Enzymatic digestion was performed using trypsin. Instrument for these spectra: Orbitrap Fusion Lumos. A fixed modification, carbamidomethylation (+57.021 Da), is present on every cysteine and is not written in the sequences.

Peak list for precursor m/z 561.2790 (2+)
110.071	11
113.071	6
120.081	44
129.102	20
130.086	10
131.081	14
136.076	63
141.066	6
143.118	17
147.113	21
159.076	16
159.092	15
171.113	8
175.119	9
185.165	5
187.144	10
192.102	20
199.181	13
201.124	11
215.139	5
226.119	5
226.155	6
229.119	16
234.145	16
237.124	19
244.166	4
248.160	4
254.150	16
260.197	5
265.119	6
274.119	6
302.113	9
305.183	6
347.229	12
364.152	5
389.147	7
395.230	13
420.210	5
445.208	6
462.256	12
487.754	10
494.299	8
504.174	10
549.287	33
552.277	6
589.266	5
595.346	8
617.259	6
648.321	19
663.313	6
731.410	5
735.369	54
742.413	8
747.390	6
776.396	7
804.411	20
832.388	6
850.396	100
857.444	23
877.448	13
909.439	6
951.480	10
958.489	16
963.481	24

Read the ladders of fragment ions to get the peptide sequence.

A precursor at m/z 561.2790 with charge 2+ means a neutral mass of 1120.543 Da.

y series read C-terminus first; origin at water plus a proton (19.018):
y1 147.113: +128.095 = K
y2 234.145: +87.032 = S
y3 347.229: +113.084 = L/I
y4 462.256: +115.027 = D
y5 549.287: +87.031 = S
y6 735.369: +186.082 = W
y7 850.396: +115.027 = D
y8 963.481: +113.085 = L/I
What remains between the final y ion and the whole peptide (MH+)? 158.07 = a gap (could be A + S, or G + T, in either order)

Together the steps give <gap 158.07>LDWSDLSK, with each open stretch written as its mass. Read L as L or I.

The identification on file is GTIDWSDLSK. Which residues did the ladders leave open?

GT weighs 158.069, for the gap of 158.07.
Calculated mass 1120.540 Da; observed 1120.543 Da.

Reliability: 0.99
Ion assignments:
- y7, 850.396
- y6, 735.369
- y5, 549.287
- y8, 963.481
- y1, 147.113
- y1-H2O, 129.102
- b2, 159.076
- b3-H2O, 254.150
- y2, 234.145
- int(ID), 229.119
- immonium W, 159.092
- a2, 131.081
- y3, 347.229
- y4, 462.256
- int(LS), 201.124
- int(TI-CO), 187.144
- y1-NH3, 130.086
- int(DWSD), 504.174
- int(DW), 302.113
- int(DWS), 389.147
- precursor-H2O^2, 552.277
- y7-H2O, 832.388
- int(WS), 274.119
- b2-H2O, 141.066
- int(TI), 215.139
- a3, 244.166